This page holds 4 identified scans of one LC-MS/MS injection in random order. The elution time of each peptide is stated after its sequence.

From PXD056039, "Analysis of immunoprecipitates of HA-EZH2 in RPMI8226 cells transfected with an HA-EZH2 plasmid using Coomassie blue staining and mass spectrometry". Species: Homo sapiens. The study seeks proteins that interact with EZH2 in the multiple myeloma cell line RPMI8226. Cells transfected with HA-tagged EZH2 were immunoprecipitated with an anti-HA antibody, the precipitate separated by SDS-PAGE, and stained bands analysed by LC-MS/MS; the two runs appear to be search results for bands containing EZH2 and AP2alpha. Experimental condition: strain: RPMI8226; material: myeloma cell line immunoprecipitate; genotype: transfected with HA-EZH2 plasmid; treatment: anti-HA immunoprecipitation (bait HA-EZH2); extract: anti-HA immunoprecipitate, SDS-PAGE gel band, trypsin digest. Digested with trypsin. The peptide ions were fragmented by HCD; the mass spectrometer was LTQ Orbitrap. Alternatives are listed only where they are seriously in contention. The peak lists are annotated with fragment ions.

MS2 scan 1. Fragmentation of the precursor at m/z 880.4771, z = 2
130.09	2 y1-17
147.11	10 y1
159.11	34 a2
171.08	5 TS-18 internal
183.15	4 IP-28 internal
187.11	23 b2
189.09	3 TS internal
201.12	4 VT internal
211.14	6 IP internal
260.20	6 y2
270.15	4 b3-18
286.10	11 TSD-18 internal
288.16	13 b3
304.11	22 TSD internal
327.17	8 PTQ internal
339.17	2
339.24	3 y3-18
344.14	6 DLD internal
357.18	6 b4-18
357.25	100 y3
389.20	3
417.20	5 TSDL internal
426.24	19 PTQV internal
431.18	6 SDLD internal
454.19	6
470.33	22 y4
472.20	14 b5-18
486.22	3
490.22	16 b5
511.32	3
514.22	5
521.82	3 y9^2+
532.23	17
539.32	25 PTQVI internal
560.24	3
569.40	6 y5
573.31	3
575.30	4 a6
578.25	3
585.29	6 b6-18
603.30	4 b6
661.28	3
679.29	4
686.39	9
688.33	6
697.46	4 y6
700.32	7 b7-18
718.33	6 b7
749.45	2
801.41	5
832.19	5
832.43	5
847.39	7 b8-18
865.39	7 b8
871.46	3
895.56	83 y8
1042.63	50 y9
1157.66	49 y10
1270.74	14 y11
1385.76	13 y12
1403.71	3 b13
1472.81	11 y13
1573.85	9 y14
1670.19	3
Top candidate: SVTSDLDFPTQVIPLK
Confidence in the match: almost certain, 99%
Also possible: -
Eluted at 95.9 min

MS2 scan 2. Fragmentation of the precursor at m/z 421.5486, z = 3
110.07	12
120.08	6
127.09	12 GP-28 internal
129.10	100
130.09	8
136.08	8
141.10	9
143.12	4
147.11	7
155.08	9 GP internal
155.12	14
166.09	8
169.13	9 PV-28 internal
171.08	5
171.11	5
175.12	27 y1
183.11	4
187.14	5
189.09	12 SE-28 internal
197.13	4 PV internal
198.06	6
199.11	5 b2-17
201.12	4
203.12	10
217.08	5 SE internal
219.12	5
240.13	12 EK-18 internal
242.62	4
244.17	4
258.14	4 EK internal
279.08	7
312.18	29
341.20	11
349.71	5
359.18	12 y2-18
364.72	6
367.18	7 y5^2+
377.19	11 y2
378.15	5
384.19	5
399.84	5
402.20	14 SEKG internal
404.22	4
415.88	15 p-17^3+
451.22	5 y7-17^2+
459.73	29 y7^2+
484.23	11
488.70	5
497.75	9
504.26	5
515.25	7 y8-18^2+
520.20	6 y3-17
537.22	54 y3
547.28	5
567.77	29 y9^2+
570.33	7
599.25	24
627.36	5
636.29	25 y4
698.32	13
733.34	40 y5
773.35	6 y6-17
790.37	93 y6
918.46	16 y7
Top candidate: KSEKGPVC[Carbamidomethyl]W[Oxidation]R
Confidence in the match: highly likely, 90%
Also possible: -
Eluted at 10.6 min

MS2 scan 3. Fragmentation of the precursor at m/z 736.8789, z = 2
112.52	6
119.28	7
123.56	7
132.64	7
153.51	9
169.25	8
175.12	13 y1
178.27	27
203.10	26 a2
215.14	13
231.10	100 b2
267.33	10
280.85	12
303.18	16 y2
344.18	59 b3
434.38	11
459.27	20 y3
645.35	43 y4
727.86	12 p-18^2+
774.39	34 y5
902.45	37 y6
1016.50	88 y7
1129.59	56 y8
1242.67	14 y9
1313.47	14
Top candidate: TEILNQEWK[Formyl]QR
Confidence in the match: highly likely, 90%
Also possible: -
Eluted at 50.5 min

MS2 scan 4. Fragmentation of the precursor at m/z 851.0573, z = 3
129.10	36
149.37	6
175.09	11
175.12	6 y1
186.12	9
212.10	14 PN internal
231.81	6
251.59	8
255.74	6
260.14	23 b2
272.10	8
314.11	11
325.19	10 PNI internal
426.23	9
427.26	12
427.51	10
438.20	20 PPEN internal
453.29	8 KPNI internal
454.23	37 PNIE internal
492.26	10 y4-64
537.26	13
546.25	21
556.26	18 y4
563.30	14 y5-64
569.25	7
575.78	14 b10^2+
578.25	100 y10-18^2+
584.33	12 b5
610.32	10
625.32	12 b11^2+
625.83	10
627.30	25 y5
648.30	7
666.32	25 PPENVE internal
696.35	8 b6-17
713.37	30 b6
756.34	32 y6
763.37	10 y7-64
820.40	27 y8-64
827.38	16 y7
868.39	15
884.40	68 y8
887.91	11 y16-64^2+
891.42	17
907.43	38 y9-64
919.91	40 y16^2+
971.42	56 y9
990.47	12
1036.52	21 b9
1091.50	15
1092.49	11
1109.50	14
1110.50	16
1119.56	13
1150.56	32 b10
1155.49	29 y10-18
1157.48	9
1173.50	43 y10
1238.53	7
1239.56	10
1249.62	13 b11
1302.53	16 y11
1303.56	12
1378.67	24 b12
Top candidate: MKPNIEPPENVEW[Oxidation]SGAEASM[Oxidation]FR
Confidence in the match: highly likely, 90%
Also possible: -
Eluted at 55.3 min